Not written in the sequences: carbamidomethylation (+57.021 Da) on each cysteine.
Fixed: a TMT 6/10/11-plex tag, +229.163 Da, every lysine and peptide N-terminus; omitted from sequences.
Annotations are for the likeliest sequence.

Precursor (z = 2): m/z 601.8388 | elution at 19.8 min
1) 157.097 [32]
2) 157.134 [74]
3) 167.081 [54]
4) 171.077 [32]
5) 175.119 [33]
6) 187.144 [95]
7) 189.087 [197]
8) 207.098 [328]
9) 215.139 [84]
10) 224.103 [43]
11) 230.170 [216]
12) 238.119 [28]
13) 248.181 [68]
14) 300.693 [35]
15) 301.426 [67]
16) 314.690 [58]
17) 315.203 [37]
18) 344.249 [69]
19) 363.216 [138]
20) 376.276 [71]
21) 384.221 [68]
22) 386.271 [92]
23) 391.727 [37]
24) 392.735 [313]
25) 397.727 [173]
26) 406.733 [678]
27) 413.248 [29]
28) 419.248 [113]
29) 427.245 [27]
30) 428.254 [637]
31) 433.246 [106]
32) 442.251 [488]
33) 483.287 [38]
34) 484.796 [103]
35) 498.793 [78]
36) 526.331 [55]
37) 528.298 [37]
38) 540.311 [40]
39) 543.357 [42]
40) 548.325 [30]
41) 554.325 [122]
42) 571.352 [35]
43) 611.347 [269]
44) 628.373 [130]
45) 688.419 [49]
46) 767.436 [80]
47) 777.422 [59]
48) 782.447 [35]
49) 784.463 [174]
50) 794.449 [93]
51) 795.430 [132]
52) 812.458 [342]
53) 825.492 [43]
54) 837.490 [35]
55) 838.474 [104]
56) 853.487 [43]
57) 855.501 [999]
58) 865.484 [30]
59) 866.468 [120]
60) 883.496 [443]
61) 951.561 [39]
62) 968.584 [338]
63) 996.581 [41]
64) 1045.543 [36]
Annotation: 187.144 = internal IT-28; 189.087 = y2-18; 207.098 = y2; 215.139 = internal IT; 230.170 = cleaved tag; 314.690 = b5^2; 363.216 = b6^2; 386.271 = b1; 397.727 = b7-18^2; 406.733 = b7^2; 433.246 = b8-18^2; 442.251 = b8^2; 483.287 = b3-17; 498.793 = b9^2; 540.311 = b10-18^2; 543.357 = a4; 554.325 = b4-17; 571.352 = b4; 611.347 = b5-17; 628.373 = b5; 784.463 = a7; 794.449 = b7-18; 795.430 = b7-17; 812.458 = b7; 855.501 = a8; 865.484 = b8-18; 866.468 = b8-17; 883.496 = b8; 968.584 = a9; 996.581 = b9
Best hit: RGGAGPSAITS
P(correct): 0.99
Close rivals: none in contention
Elemental formula: C47[13C]4H88N15[15N]O17
Explained intensity: 70%
Backbone bonds with an ion: 7 of 10
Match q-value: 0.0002
Residues whose order the peaks leave open: G2-A4, T10-S11

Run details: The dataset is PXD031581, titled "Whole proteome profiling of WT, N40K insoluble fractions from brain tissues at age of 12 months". The material is from Mus musculus. Experimental condition: run type: fraction series; material: hippocampus; time: 12 months of age; extract: RIPA-insoluble fraction (8 M urea, 2% SDS); tmt mix: wild type and N40K transgenic; fraction: 30. The peptides come from proteins digested with trypsin. The instrument was Q Exactive HF, and the fragmentation method was HCD.